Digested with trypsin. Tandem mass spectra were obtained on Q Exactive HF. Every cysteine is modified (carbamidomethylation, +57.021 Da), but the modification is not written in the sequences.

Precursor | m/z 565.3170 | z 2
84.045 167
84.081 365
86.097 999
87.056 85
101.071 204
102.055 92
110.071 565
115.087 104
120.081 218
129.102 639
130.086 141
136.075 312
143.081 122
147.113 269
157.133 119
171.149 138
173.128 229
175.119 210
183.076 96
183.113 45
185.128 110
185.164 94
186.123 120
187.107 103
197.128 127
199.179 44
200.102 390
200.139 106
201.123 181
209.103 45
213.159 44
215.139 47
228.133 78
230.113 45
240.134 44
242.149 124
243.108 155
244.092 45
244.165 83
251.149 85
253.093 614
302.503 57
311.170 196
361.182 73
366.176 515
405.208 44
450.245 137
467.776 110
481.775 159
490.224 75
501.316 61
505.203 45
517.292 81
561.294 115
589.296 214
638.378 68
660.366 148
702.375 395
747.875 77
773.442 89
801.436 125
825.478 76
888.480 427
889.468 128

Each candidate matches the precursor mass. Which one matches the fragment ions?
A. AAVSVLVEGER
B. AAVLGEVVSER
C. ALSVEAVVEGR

Option: A; peptide: AAVSVLVEGER. Matching the b and y ions to the spectrum gives 9 for A, 4 for B and 3 for C.

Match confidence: firm, 99%
Fragment annotation:
y1: 175.119
y3: 361.182
y4: 490.224
y5: 589.296
y6: 702.375
y7: 801.436
y8: 888.480
b2: 143.081
b3: 242.149
b4-H2O: 311.170
a2: 115.087
immonium E-H2O: 84.045
immonium L/I: 86.097
immonium E: 102.055
Probably mixed in: GNALLVGVGGSGK, charge 2, m/z 564.82; its peaks: y1 147.113, b3 243.108, y5 405.208, y7 561.294, y8 660.366